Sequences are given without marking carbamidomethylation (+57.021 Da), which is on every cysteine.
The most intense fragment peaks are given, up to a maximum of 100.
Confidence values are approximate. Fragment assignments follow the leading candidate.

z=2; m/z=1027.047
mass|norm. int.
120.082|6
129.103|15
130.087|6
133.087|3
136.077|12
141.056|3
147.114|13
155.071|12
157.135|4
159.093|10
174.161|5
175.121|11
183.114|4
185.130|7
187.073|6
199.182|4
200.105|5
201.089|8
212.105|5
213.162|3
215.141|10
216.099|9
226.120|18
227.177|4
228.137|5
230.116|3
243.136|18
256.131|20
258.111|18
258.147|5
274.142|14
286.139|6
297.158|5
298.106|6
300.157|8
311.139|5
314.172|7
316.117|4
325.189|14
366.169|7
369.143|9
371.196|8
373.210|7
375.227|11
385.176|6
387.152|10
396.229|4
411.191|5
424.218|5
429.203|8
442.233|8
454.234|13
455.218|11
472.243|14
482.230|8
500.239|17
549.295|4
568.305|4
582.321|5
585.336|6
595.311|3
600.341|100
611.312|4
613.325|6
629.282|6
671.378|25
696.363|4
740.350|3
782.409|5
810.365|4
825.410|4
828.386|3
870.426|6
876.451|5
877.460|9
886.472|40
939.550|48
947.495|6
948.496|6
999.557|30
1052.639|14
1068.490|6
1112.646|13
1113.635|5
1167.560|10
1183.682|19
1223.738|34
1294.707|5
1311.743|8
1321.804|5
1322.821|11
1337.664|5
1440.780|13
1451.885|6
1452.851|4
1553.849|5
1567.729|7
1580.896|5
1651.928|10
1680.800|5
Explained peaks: y1 +K at 147.114, y3 +VE at 375.227, y5 +PQ at 600.341, y6 +A at 671.378, y8 +SQ at 886.472, y9 +I at 999.557, y10 +I at 1112.646, y11 +A at 1183.682, y12 +Q at 1311.743, y13 +E at 1440.780, b2 +LE at 243.136, b3 +G at 300.157, b4 +E at 429.203, b5 +A at 500.239, b6 +L at 613.325, b8 +EQ at 870.426, y1-H2O at 129.103, y1-NH3 at 130.087, y2-H2O at 258.147, y7-NH3 at 782.409, y12-NH3 at 1294.707, b4-H2O at 411.191, b5-H2O at 482.230, b6-H2O at 595.311, a2 at 215.141, a5 at 472.243, internal AL-CO at 157.135, internal AL at 185.130, internal EG at 187.073, internal II-CO at 199.182, internal QA at 200.105, internal EA at 201.089, internal SQ at 216.099, internal PQ at 226.120, internal II at 227.177, internal QV at 228.137, internal EQ-CO at 230.116, internal EQ at 258.111, internal QAP at 297.158, internal EGE-H2O at 298.106, internal EAL at 314.172, internal EGE at 316.117, internal PQV at 325.189, internal LEQ at 371.196, internal EGEA at 387.152, internal APQV at 396.229, internal ALEQ at 442.233, internal PQVE at 454.234
Best hit: LEGEALEQAIISQAPQVEK
Confidence in the match: 99%
Mods: none | Monoisotopic mass: 2052.0739 Da | Explained intensity: 58% | Taxon: Homo sapiens | Stretches of unproven order: L1-E2, S12-Q13, P15-Q16, V17-E18

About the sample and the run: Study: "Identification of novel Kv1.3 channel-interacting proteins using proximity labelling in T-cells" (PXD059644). Biological source: Homo sapiens. Proximity-labelling proteomics to find proteins interacting with the Kv1.3 potassium channel in Jurkat T cells. TurboID was fused to the N or C terminus of Kv1.3, or to a C-terminal fusion lacking the PDZ-binding motif, and stably expressed. Biotinylated proteins (streptavidin pull-down) and whole-cell proteomes were compared with untransduced control cells (n=3 per group). Experimental condition: strain: Jurkat clone E6-1; material: cells; medium: RPMI-1640 with 10% FBS. For digestion, trypsin was used. For these measurements the instrument was Q Exactive. Processing: isotope clusters collapsed and converted to charge 1; other peaks left as measured.